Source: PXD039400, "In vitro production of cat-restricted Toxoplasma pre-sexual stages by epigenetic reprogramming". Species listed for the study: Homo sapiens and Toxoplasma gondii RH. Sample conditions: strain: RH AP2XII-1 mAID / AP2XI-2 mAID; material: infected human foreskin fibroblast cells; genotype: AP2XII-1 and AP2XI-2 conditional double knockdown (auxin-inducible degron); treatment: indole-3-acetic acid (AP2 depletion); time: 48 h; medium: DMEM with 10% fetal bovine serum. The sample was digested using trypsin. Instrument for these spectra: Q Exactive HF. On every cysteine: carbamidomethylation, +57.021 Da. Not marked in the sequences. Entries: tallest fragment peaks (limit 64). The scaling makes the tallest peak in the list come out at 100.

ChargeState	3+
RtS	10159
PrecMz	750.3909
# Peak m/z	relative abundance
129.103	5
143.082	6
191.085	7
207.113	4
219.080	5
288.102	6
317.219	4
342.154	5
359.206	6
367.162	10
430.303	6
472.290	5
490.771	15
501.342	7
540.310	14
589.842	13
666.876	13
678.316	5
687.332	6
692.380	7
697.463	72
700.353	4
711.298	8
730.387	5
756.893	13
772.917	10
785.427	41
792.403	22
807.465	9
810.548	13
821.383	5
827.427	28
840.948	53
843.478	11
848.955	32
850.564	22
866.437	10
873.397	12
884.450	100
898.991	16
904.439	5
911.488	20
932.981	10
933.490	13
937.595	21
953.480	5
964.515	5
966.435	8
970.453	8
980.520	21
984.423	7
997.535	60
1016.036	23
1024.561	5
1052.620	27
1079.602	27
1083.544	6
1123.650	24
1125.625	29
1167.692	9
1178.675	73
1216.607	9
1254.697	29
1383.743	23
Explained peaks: 317.22 y3, 430.30 y4, 501.34 y5, 697.46 y7, 810.55 y8, 785.43 y15++, 898.99 y17++, 1016.04 y19++, 219.08 b2, 129.10 y1-H2O, 840.95 y16-NH3++, 288.10 b3-H2O, 711.30 b13-H2O++, 191.09 a2
Top candidate: SMSFVQGEESNDKIPVALGLK
Probability correct: 90%
Next best: nothing close
Elemental formula: C98H161N25O33S
Calculated monoisotopic mass: 2248.1409 Da
Matched intensity: 24%
Bonds covered: 8 of 20
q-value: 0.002
Observed mass: 2248.151 Da
Cleavage: one end was not made by the enzyme
Order not shown by the fragments: S1-M2, S3-F4, V5-Q6, G7-K13, P15-V16, G19-K21